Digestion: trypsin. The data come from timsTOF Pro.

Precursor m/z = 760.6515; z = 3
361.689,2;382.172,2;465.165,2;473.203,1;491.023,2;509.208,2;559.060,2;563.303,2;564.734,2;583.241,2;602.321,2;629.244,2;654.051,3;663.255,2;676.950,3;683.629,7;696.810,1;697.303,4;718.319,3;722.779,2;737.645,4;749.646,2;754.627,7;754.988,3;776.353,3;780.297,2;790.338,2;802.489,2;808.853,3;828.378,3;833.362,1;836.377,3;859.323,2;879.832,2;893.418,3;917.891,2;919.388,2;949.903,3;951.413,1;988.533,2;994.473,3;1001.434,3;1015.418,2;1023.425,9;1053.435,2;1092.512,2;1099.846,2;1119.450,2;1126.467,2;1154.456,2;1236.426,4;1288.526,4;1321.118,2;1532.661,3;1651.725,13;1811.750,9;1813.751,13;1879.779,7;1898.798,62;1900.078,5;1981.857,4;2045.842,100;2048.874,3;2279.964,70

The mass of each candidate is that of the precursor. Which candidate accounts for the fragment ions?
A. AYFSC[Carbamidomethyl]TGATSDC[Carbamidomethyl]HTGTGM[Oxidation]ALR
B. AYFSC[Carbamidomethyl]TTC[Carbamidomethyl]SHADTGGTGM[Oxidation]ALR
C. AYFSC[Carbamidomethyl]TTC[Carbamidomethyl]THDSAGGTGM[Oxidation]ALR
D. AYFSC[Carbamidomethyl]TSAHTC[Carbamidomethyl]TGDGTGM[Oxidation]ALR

Choice D, AYFSC[Carbamidomethyl]TSAHTC[Carbamidomethyl]TGDGTGM[Oxidation]ALR. A count of matched b and y ions gives 12 for A, 13 for B, 12 for C and 18 for D.

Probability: 0.99
Fragment matches:
mz,ion
2045.842,y19
2279.964,prec
1898.798,y18
1651.725,y16
1811.750,y17
1023.425,y19^2+
1981.857,y19-CH4SO
949.903,y18^2+
893.418,y9
754.988,prec-NH3^3+
994.473,y10
836.377,y8
1532.661,y15-H2O
382.172,b3
722.779,b13^2+
563.303,y5
780.297,b14^2+
859.323,b16^2+
629.244,b5
1126.467,b10
1053.435,b20^2+
696.810,y13^2+